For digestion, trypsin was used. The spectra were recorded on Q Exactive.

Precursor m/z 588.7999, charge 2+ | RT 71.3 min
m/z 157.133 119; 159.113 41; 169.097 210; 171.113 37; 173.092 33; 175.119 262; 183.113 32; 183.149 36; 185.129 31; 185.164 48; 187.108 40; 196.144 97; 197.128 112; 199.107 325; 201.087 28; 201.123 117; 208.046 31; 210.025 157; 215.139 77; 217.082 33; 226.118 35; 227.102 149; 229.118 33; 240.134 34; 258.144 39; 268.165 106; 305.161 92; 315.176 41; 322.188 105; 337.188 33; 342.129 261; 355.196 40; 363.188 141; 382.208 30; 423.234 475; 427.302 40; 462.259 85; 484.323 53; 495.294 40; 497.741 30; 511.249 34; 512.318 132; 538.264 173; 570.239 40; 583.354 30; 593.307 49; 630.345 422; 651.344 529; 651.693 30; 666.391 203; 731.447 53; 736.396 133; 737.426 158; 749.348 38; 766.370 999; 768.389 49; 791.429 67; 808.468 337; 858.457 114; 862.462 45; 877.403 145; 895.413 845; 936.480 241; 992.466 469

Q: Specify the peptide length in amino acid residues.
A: Residue count: 10.

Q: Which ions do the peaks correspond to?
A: y6 766.370; y7 895.413; y5 651.344; y3 423.234; y8 992.466; PE-CO internal 199.107; y1 175.119; PED internal 342.129; AP internal 169.097; y4 538.264; PE internal 227.102; y7-H2O 877.403; a2 157.133; DL-CO internal 201.123; y2 322.188; y2-NH3 305.161; PEDLD internal 570.239; y6-NH3 749.348; DL internal 229.118; DT internal 217.082; b2 185.129

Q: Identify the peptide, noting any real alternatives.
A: LAPEDLDTFR [confident, 99%]
Looks chimeric with: KGVNLPGAAVDLPAVSEK (3+), giving y3 363.188; b5 512.318; y6 630.345; b7 666.391; b8 737.426; b9 808.468; y8 858.457